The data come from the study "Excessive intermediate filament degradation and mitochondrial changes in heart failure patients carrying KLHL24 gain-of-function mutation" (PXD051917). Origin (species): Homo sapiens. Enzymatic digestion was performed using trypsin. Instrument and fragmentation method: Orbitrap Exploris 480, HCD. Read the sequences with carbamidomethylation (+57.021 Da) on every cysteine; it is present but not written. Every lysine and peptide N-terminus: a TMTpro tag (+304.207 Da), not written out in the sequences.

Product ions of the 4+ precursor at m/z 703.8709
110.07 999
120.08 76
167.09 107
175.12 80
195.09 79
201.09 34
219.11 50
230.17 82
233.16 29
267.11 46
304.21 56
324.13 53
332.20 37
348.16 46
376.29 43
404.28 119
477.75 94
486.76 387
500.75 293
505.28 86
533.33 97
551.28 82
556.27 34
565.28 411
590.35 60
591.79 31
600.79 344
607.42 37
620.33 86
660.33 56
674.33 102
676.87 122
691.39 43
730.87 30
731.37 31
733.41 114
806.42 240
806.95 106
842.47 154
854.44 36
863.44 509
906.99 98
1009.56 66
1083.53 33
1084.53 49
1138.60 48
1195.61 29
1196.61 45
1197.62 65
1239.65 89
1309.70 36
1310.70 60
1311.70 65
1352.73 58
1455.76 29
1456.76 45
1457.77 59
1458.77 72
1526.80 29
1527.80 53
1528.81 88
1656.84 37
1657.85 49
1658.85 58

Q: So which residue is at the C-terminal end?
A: Arginine, R.

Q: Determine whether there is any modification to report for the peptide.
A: Nope.

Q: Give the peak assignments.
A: 175.12 y1, 607.42 y2, 304.21 y2++, 1009.56 y6, 505.28 y6++, 1138.60 y7, 1239.65 y8, 620.33 y8++, 1352.73 y9, 676.87 y9++, 733.41 y10++, 806.95 y11++, 842.47 y12++, 906.99 y13++, 404.28 b1, 533.33 b2, 590.35 b3, 691.39 b4, 806.42 b5, 863.44 b6, 500.75 b7++, 565.28 b8++, 600.79 b9++, 674.33 b10++, 730.87 b11++, 556.27 b8-H2O++, 591.79 b9-H2O++, 1656.84 b13-H2O, 376.29 a1, 167.09 int GH-CO, 195.09 int GH, 201.09 int EA, 219.11 int AF, 267.11 int HE, 324.13 int GHE, 332.20 int AFL, 348.16 int EAF, 110.07 imm H, 120.08 imm F, 731.37 b11++ isotope, 1657.85 b13-H2O isotope, 1658.85 b13-H2O 2nd isotope

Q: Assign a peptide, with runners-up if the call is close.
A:
- VEGTDGHEAFLLTEGSEEKR: 99%

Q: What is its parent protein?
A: Mitofusin-2 (MFN2, O95140), residues 136 to 155.

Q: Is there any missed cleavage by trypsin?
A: 1 missed, following K19.

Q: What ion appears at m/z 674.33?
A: The m/z 674.33 peak is b10++, meaning the first 10 residues (VEGTDGHEAF), charge 2+.

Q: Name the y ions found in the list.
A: y1, y2, y6, y7, y8, y9, y10, y11, y12 and y13.